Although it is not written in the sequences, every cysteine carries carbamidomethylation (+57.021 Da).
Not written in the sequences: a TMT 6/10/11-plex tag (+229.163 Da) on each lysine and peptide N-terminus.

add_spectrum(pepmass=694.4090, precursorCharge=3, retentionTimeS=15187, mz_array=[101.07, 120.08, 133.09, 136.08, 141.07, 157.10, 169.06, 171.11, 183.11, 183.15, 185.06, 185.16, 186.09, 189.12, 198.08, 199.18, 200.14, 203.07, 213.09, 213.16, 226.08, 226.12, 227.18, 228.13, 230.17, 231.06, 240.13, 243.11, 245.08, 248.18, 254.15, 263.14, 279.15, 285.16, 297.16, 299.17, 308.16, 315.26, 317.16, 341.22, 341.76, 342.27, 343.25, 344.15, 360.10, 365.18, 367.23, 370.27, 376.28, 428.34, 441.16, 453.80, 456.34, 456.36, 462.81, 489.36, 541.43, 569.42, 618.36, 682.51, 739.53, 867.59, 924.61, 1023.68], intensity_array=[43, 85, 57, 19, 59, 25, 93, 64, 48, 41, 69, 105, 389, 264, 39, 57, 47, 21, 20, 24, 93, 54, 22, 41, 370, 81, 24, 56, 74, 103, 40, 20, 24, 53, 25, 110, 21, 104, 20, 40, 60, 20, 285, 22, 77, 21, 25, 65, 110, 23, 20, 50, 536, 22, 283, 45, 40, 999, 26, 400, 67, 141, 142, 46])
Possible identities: {"ILLLGQGVDDEVANLLVA": "firm, 99%"}
PTMs: only the fixed ones; Elemental formula: C91[13C]4H162N21[15N]O29; Monoisotopic mass: 2080.1983 Da; Mass error: +3.3 ppm; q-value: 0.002; Protein: ATP-dependent Clp protease proteolytic subunit (EMIHUDRAFT_465547, R1DCS9); Location: 95-112; Species: Emiliania huxleyi; Measured neutral mass: 2080.205 Da
Annotated peaks:
- y2, 189.12
- b1, 343.25
- b2, 456.34
- b3, 569.42
- b4, 682.51
- b5, 739.53
- b6, 867.59
- b7, 924.61
- b8, 1023.68
- y2-H2O, 171.11
- a1, 315.26
- a2, 428.34
- a3, 541.43
- int. GV, 157.10
- int. LV-CO, 185.16
- int. GQ, 186.09
- int. LL-CO, 199.18
- int. NL-CO, 200.14
- int. DD-CO, 203.07
- int. LV, 213.16
- int. LL, 227.18
- int. NL, 228.13
- int. DD, 231.06
- int. GQG, 243.11
- int. DE, 245.08
- int. QGV, 285.16
- int. LGQ, 299.17
- int. NLL, 341.22
- int. DEV, 344.15
- int. DDE, 360.10
- imm(Q), 101.07
- cleaved tag, 230.17

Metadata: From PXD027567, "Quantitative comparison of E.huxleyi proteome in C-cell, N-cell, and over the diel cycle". The sample originates from Emiliania huxleyi. Digested with trypsin. These are HCD spectra acquired on Q Exactive HF.